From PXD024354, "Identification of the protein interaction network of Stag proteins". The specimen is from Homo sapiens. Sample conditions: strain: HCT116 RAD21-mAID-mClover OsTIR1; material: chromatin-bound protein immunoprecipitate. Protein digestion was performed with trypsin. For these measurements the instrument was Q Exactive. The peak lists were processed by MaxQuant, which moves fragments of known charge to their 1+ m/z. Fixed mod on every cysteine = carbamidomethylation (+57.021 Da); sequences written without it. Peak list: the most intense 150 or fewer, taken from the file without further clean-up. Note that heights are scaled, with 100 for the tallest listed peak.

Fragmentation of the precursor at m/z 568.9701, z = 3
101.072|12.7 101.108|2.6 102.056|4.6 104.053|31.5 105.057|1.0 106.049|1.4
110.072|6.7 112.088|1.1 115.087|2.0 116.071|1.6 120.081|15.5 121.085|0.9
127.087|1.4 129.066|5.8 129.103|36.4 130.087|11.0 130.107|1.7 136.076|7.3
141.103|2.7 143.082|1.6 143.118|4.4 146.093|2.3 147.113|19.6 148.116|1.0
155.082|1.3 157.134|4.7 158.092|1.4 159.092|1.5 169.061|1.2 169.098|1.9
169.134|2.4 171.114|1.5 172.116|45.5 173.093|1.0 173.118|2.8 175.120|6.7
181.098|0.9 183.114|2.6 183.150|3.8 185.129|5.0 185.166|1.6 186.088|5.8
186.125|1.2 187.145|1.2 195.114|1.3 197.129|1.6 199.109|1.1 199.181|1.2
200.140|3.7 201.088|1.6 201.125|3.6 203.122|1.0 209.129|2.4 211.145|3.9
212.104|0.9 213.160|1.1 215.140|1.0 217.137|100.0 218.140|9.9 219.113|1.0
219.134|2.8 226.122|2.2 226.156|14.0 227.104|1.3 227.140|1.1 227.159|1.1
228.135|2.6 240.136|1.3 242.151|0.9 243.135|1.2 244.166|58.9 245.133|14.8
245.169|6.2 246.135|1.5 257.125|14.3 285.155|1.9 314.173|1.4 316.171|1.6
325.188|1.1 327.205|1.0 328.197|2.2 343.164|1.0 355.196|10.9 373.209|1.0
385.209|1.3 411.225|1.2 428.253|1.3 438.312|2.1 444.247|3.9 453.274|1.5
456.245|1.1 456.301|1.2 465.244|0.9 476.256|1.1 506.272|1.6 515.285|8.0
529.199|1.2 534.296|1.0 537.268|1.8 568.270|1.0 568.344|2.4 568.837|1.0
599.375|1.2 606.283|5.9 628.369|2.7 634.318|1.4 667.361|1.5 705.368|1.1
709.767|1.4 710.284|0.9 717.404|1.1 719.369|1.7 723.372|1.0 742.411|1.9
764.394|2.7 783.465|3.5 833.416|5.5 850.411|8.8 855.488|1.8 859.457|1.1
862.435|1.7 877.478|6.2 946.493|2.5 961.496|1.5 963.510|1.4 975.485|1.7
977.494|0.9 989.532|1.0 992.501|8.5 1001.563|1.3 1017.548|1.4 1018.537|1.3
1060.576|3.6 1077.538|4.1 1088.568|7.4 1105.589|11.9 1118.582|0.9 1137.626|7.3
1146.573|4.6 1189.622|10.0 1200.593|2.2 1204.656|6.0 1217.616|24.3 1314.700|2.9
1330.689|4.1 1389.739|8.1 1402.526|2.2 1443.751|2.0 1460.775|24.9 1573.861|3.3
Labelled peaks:
101.072  imm. Q
101.108  imm. K
102.056  imm. E
104.053  imm. M
105.057  imm. M isotope
115.087  int AA-CO
129.066  int AG
129.103  y1-H2O+
130.087  y1-NH3+
130.107  y1-H2O+ isotope
143.082  int AA
147.113  y1+
148.116  y1+ isotope
157.134  int IA-CO
158.092  int GQ-CO
173.093  int AE-CO
185.129  int IA
185.166  int VL-CO
186.088  int GQ
199.109  int EP-CO
200.140  int QV-CO
201.088  int AE
213.160  int VL
217.137  a2+
218.140  a2+ isotope
226.156  y2-H2O+
227.104  int EP
227.140  y2-NH3+
227.159  y2-H2O+ isotope
228.135  int QV
242.151  int IAG
244.166  y2+
245.133  b2+
245.169  y2+ isotope
246.135  b2+ isotope
257.125  int AGQ
285.155  int GQV
316.171  b3+
355.196  y3-H2O+
373.209  y3+
385.209  int LAAE
428.253  y8++
444.247  y4+
515.285  y5+
628.369  y6+
742.411  y7+
850.411  b8+
855.488  y8+
975.485  y9-NH3+
992.501  y9+
1077.538  b10+
1088.568  y10-NH3+
1105.589  y10+
1204.656  y11+
1314.700  b13-H2O+
1389.739  y13+
1460.775  y14+
1573.861  y15+
Putative peptide: MIAGQVLDINLAAEPK with a sodium ion in place of a proton (+21.982 Da); the site is not settled, probable, 90%
Taxon: Homo sapiens | Precursor neutral mass: 1703.888 Da